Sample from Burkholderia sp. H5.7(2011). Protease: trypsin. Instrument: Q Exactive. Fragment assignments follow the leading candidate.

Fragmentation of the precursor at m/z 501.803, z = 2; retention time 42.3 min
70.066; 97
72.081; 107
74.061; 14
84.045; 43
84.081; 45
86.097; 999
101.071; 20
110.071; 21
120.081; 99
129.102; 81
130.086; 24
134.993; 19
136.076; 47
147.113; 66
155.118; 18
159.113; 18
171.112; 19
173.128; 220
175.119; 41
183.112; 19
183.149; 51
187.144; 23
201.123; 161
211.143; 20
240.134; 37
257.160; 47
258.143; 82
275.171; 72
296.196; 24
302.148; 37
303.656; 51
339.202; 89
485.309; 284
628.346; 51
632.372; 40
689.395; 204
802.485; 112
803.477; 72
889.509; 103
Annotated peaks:
| m/z | ion |
|---|---|
| 147.113 | y1 |
| 275.171 | y2 |
| 485.309 | y4 |
| 632.372 | y5 |
| 689.395 | y6 |
| 802.485 | y7 |
| 889.509 | y8 |
| 201.123 | b2 |
| 129.102 | y1-H2O |
| 130.086 | y1-NH3 |
| 257.160 | y2-H2O |
| 258.143 | y2-NH3 |
| 183.112 | b2-H2O |
| 296.196 | b3-H2O |
| 173.128 | a2 |
| 171.112 | int(LG) |
| 183.149 | int(PL-CO) |
| 211.143 | int(PL) |
| 302.148 | int(GFP) |
| 339.202 | int(PLQ) |
| 70.066 | immonium P |
| 84.045 | immonium Q-NH3 |
| 84.081 | immonium K-NH3 |
| 86.097 | immonium L/I |
| 101.071 | immonium Q |
| 120.081 | immonium F |
Plausible peptides: {"LSLGFPLQK": 0.50, "LSLGFPIQK": 0.50}
Observed mass: 1001.591 Da